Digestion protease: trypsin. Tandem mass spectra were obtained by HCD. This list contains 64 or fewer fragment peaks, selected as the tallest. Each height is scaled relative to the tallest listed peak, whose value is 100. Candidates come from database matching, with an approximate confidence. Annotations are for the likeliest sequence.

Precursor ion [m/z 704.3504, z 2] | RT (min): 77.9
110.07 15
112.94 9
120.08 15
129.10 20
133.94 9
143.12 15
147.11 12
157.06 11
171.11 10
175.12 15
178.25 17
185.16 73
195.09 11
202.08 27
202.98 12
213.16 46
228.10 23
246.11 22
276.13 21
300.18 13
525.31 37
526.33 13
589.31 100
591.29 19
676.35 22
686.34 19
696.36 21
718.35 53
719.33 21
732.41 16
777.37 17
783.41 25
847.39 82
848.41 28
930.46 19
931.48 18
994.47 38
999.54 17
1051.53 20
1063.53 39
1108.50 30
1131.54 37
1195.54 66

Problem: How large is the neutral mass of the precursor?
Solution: Evaluating 2 × (m/z − 1.00728) gives 1406.686 Da.

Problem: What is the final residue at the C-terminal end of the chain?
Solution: R, arginine.

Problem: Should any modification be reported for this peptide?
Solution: Yes. Modification entry: oxidation on M11.

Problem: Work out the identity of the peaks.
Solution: 175.12 = y1; 589.31 = y5; 718.35 = y6; 847.39 = y7; 994.47 = y8; 1108.50 = y9; 1195.54 = y10; 213.16 = b2; 525.31 = y5-CH4SO; 930.46 = y8-CH4SO; 1131.54 = y10-CH4SO; 185.16 = a2; 143.12 = int GL-CO; 171.11 = int GL; 202.08 = int SN; 120.08 = Imm-F

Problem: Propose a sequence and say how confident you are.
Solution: VLSNFEEPGLM[+15.9949]R 0.98

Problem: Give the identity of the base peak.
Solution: The peak at m/z 589.31 belongs to y5, i.e. the last 5 residues (PGLMR), charge 1+.

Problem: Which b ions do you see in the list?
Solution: b2.